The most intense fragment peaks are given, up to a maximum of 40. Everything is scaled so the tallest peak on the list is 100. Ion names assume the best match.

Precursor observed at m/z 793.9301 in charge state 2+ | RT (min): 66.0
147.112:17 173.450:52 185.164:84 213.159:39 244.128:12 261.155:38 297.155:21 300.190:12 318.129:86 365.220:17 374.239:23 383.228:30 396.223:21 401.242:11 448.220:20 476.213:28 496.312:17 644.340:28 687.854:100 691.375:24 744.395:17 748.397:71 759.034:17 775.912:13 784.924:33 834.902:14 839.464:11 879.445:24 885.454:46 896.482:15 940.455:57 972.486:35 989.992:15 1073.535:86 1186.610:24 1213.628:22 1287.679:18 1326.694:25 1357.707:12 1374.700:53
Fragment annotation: y1+ +K at 147.112; y2+ +N at 261.155; y3+ +L at 374.239; y6+ +PGY at 691.375; y7+ +G at 748.397; y8+ +H at 885.454; y9+ +S at 972.486; y10+ +T at 1073.535; y11+ +I at 1186.610; y12+ +T at 1287.679; y12++ at 644.340; y13+ +S at 1374.700; y13++ at 687.854; y14++ +I at 744.395; b2+ +VI at 213.159; b3+ +S at 300.190; b4+ +T at 401.242; b8+ at 839.464; b9+ +G at 896.482; b12+ +PGY at 1213.628; b13+ +L at 1326.694; y2-NH3+ at 244.128; b4-H2O+ at 383.228; b5-H2O+ at 496.312; a2+ at 185.164; p-H2O++ at 784.924; GYLN internal at 448.220
First choice: VISTITSHGPGYLNK
Confidence: 0.99
PTMs: none
Chemical formula: C71H115N19O22
Calculated mass: 1585.8464 Da
Mass error: -0.5 ppm
Intensity explained: 71%
Cleavages seen: 12 of 14
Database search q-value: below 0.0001
Neutral mass: 1585.846 Da
Order taken from the database: P10-Y12

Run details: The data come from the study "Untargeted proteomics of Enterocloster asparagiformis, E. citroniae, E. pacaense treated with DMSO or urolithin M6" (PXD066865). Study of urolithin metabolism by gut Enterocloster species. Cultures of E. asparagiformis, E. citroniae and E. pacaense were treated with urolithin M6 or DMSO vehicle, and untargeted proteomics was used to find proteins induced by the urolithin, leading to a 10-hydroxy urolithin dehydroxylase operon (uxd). Sample conditions: material: cell lysate; treatment: vehicle (DMSO); time: 4 h. Cleaved with trypsin. MS instrument: Orbitrap Fusion.